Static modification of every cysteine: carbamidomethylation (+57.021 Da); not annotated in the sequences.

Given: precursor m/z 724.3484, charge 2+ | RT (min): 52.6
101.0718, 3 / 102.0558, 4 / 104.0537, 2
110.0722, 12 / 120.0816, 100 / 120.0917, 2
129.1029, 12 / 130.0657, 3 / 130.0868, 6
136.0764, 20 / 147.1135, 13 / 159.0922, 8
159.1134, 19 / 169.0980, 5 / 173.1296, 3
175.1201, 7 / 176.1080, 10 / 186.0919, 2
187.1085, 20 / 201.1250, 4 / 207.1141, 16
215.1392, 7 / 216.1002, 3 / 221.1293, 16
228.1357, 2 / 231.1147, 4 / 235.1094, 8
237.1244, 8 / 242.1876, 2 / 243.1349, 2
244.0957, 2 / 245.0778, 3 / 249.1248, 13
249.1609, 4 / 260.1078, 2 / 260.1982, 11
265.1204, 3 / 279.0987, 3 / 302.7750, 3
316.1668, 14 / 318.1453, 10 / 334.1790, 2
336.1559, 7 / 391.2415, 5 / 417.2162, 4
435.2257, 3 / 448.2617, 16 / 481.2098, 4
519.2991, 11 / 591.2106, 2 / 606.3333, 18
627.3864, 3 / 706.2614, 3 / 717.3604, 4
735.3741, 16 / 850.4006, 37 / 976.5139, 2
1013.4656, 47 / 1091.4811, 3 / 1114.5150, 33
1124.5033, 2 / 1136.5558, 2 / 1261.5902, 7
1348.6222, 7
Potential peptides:
1. VSFTYDESAGMLK (confidence 99%)
Modifications: none; Explained intensity: 85%; Bond coverage: 12 of 12; From protein: Teneurin transmembrane protein 4 (Tenm4, A0ABK0LJN5); Residues: 2125-2137; Organism: Rattus norvegicus
Assigned peaks: 102.0558 imm E, 104.0537 imm M, 120.0816 imm F, 129.1029 y1-H2O, 130.0868 y1-NH3, 136.0764 imm Y, 147.1135 y1, 159.1134 a2, 169.0980 b2-H2O, 187.1085 b2, 207.1141 internal-SF-CO, 216.1002 internal-SAG, 221.1293 internal-FT-CO, 231.1147 internal-FT-H2O, 235.1094 internal-SF, 237.1244 internal-TY-CO, 242.1876 y2-H2O, 245.0778 internal-DE, 249.1248 internal-FT, 260.1078 internal-AGM, 260.1982 y2, 265.1204 internal-TY, 279.0987 internal-YD, 316.1668 b3-H2O, 318.1453 internal-SFT-H2O, 334.1790 b3, 336.1559 internal-SFT, 391.2415 y3, 417.2162 b4-H2O, 435.2257 b4, 448.2617 y4, 519.2991 y5, 606.3333 y6, 717.3604 y7-H2O, 735.3741 y7, 850.4006 y8, 1013.4656 y9, 1114.5150 y10, 1261.5902 y11, 1348.6222 y12

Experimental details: Organisms in this study: Mus musculus and Rattus norvegicus. Protease used: trypsin. The fragmentation method was HCD.